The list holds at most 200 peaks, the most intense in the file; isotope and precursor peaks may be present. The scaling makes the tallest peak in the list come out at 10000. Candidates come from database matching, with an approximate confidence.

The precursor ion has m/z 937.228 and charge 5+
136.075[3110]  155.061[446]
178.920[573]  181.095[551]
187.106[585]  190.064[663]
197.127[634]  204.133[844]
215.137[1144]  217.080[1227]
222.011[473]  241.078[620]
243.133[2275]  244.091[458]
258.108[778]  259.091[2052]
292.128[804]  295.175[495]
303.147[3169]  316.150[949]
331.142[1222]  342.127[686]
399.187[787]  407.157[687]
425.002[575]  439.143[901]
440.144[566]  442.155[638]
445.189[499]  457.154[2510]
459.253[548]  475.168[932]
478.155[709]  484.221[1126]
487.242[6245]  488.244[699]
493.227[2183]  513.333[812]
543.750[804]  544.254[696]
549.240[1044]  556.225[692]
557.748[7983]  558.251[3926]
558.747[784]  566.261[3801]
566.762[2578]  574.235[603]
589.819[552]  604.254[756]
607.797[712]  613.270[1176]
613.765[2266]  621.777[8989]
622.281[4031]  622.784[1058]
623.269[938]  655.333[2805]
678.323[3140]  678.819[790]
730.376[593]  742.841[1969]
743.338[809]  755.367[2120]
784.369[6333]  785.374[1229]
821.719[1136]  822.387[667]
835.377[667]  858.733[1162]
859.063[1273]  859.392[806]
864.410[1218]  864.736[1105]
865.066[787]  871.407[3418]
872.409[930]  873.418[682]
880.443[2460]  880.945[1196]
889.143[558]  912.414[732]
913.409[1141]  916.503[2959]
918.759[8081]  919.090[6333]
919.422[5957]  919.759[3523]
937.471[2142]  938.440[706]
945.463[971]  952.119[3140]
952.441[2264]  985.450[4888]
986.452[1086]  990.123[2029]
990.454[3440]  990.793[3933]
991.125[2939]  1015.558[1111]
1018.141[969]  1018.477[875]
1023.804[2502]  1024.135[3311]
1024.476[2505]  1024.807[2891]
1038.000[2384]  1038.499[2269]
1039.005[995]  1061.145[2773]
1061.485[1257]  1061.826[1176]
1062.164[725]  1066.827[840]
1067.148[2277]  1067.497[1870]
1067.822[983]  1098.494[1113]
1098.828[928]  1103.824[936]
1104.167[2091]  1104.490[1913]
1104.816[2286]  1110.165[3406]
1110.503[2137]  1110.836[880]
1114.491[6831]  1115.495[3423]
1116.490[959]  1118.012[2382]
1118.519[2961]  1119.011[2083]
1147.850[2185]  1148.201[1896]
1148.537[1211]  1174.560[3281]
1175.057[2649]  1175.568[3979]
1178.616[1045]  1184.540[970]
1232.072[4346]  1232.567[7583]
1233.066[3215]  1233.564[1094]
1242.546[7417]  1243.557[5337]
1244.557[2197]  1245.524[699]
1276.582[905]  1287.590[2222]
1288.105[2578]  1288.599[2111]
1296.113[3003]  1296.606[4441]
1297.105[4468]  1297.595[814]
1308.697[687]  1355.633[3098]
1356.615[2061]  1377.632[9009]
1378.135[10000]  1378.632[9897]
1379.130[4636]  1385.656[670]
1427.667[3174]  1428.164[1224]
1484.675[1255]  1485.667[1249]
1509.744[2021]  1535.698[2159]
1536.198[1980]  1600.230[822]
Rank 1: [+57.0215]-C[+57.0215]IRPAESNEQIEETDVYQDLC[+57.0215]WEHLSDEYVC[+57.0215]SRPLVGK (low)
Assigned peaks:
m/z 136.075: immonium Y
m/z 187.106: y2-NH3
m/z 190.064: a1
m/z 204.133: y2
m/z 215.137: int(IE-CO)
m/z 217.080: int(ES)
m/z 243.133: int(IE)
m/z 244.091: int(NE)
m/z 258.108: int(EQ)
m/z 259.091: int(EE)
m/z 292.128: int(YQ)
m/z 303.147: a2
m/z 316.150: int(TDV)
m/z 331.142: b2
m/z 407.157: int(YQD)
m/z 445.189: int(ETDV)
m/z 459.253: a3
m/z 475.168: int(EETD)
m/z 484.221: b8-H2O++
m/z 487.242: b3
m/z 488.244: b3 13C
m/z 493.227: b8++
m/z 513.333: y5
m/z 549.240: b9-NH3++
m/z 557.748: b9++
m/z 558.251: b9++ 13C
m/z 558.747: b9++ 13C2
m/z 589.819: y10++
m/z 613.270: b10-NH3++
m/z 621.777: b10++
m/z 622.281: b10++ 13C
m/z 622.784: b10++ 13C2
m/z 655.333: b5
m/z 678.323: b11++
m/z 678.819: b11++ 13C
m/z 742.841: b12++
m/z 743.338: b12++ 13C
m/z 755.367: y13++
m/z 784.369: b6
m/z 785.374: b6 13C
m/z 821.719: y20+++
m/z 864.410: y21+++
m/z 871.407: b7
m/z 872.409: b7 13C
m/z 873.418: b7 13C2
m/z 880.443: y15++
m/z 880.945: y15++ 13C
m/z 916.503: y8
m/z 918.759: y22+++
m/z 919.090: y22+++ 13C
m/z 919.422: y22+++ 13C2
m/z 919.759: y22+++ 13C3
m/z 985.450: b8
m/z 986.452: b8 13C
m/z 990.123: y24+++
m/z 990.454: y24+++ 13C
m/z 990.793: y24+++ 13C2
m/z 991.125: y24+++ 13C3
m/z 1015.558: y9
m/z 1023.804: y25+++
m/z 1024.135: y25+++ 13C
m/z 1024.476: y25+++ 13C2
m/z 1024.807: y25+++ 13C3
m/z 1038.000: y17++
m/z 1038.499: y17++ 13C
m/z 1039.005: y17++ 13C2
m/z 1066.827: y26+++
m/z 1114.491: b9
m/z 1115.495: b9 13C
m/z 1116.490: b9 13C2
m/z 1118.012: y18++
m/z 1118.519: y18++ 13C
m/z 1119.011: y18++ 13C2
m/z 1174.560: y19++
m/z 1175.057: y19++ 13C
m/z 1175.568: y19++ 13C2
m/z 1178.616: y10
m/z 1232.072: y20++
m/z 1232.567: y20++ 13C
m/z 1233.066: y20++ 13C2
m/z 1233.564: y20++ 13C3
m/z 1242.546: b10
m/z 1243.557: b10 13C
m/z 1244.557: b10 13C2
m/z 1287.590: y21-NH3++
m/z 1296.113: y21++
m/z 1296.606: y21++ 13C
m/z 1297.105: y21++ 13C2
m/z 1297.595: y21++ 13C3
m/z 1355.633: b11
m/z 1377.632: y22++
m/z 1378.135: y22++ 13C
m/z 1378.632: y22++ 13C2
m/z 1379.130: y22++ 13C3
m/z 1484.675: b12
m/z 1485.667: b12 13C
m/z 1509.744: y13

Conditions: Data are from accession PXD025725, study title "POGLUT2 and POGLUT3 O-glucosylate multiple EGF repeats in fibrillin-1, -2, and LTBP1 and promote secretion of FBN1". The sample derives from Homo sapiens. Experimental condition: strain: HEK293T; material: recombinant protein purified from conditioned medium; genotype: wild type; protein: LTBP1. Enzyme: trypsin. Tandem mass spectra were obtained on Q Exactive by means of HCD fragmentation.